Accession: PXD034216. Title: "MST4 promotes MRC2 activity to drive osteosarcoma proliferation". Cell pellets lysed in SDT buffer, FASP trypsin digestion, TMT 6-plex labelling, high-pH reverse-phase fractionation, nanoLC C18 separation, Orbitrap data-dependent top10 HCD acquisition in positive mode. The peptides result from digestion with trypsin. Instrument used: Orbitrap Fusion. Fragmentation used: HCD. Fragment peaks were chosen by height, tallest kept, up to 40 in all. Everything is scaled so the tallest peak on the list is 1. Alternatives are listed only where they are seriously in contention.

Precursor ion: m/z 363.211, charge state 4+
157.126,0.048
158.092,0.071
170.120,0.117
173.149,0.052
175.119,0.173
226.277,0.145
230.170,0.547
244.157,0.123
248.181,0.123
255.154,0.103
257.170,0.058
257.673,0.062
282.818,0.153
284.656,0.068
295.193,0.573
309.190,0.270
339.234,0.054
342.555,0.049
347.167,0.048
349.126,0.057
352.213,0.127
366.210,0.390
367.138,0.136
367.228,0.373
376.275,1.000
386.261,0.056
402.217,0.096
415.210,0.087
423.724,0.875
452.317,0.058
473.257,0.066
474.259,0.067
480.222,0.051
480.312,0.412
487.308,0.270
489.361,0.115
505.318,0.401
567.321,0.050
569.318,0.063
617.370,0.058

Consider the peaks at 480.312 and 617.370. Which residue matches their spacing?
The observed gap, 137.058, agrees with the residue mass of histidine (H), 137.059.

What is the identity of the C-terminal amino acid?
Residue: lysine (K).

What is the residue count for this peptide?
It contains 8 residues.

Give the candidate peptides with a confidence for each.
(tmt)-HLHNDVEK(tmt) - firm, 99%

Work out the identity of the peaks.
m/z 376.28: y1
m/z 505.32: y2
m/z 367.23: b1
m/z 480.31: b2
m/z 617.37: b3
m/z 309.19: b3++
m/z 366.21: b4++
m/z 423.72: b5++
m/z 282.82: b5+++
m/z 473.26: b6++
m/z 487.31: y2-H2O
m/z 244.16: y2-H2O++
m/z 415.21: b5-NH3++
m/z 339.23: a1
m/z 452.32: a2
m/z 367.14: int HND
m/z 480.22: int LHND
m/z 230.17: intact tag

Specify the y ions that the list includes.
y1 and y2.

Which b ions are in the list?
b1, b2, b3, b4, b5 and b6.

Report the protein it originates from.
Protein polybromo-1 (PBRM1, Q86U86), residues 897 to 904.